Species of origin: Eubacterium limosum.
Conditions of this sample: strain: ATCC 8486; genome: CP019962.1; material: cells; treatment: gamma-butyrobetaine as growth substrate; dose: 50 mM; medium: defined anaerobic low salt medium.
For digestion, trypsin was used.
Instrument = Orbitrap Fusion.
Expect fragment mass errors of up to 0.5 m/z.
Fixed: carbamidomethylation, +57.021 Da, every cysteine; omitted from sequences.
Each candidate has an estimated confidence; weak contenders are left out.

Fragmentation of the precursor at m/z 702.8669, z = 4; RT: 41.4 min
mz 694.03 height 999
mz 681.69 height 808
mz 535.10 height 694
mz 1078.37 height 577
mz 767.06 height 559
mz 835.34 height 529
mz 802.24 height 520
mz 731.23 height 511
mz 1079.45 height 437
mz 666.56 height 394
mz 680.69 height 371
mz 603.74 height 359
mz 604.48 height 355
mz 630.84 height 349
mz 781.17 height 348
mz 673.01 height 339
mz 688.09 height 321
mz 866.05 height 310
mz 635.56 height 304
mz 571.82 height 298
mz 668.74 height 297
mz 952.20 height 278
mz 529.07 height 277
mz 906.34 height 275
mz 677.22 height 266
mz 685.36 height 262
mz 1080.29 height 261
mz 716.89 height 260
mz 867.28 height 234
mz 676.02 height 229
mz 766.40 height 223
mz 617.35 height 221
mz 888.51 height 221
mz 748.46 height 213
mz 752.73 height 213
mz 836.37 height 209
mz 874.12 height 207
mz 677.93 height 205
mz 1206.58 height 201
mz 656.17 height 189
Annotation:
* 617.35 = y5
* 748.46 = y6
* 835.34 = y7
* 906.34 = y8
* 1078.37 = y10
* 1206.58 = y11
* 603.74 = y11 2+
* 630.84 = b13 2+
* 666.56 = b14 2+
* 802.24 = b17 2+
* 866.05 = b18 2+
* 952.20 = b20 2+
* 731.23 = b15 2+ or y6-NH3
* 836.37 = y7 13C
* 1079.45 = y10 13C
Best match: AVTGGLGLIVHEIAEAAQN[Deamidated]GASMEELVK
Chance of being right: 85%
Next best: none close
Chemical formula: C121H202N32O42S; Monoisotopic mass: 2807.4375 Da; Precursor mass error: +0.4 ppm; Explained intensity: 38%; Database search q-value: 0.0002